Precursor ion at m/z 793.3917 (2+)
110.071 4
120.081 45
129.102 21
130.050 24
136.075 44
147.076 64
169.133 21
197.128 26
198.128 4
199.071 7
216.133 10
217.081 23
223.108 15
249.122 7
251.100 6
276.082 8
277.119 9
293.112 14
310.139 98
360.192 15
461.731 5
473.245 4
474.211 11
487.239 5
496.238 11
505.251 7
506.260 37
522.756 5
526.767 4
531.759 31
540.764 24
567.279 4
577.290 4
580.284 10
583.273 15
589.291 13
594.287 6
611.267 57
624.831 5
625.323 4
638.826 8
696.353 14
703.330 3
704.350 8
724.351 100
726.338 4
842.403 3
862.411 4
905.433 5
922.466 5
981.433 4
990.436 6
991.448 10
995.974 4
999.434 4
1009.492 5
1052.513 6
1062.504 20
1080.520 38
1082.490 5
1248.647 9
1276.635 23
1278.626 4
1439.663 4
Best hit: [Gln->pyro-Glu]-QQPHHIPTSAPVYQ
Probability correct: 0.99
Chemical formula: C72H104N20O21
Precursor error: +0.2 ppm
Cleavages seen: 10 of 13
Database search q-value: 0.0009
Taxon: Homo sapiens
What each peak is: 724.351 -> b6, 310.139 -> y2, 147.076 -> y1, 611.267 -> b5, 136.075 -> imm(Y), 1080.520 -> b10, 506.260 -> y4, 531.759 -> b10-H2O 2+, 197.128 -> internal PV, 540.764 -> b10 2+, 130.050 -> y1-NH3, 1276.635 -> b12, 169.133 -> internal PV-CO, 1062.504 -> b10-H2O, 583.273 -> a5, 360.192 -> internal PVY, 293.112 -> y2-NH3, 696.353 -> a6, 589.291 -> b11 2+, 496.238 -> b9-H2O 2+, 474.211 -> b4, 580.284 -> b11-H2O 2+, 1248.647 -> a12, 638.826 -> b12 2+, 505.251 -> b9 2+, 1009.492 -> b9, 461.731 -> b8 2+, 905.433 -> b8-NH3, 577.290 -> y5, 625.323 -> y11 2+, 110.071 -> imm(H)

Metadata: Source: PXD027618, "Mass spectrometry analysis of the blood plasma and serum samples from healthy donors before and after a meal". Organism(s): Homo sapiens. Sample conditions: material: blood serum; clinical group: healthy; extract: endogenous peptides (below 10 kDa ultrafiltrate, C18 desalted). These peptides were analyzed without prior protease digestion. Recorded on Q Exactive HF.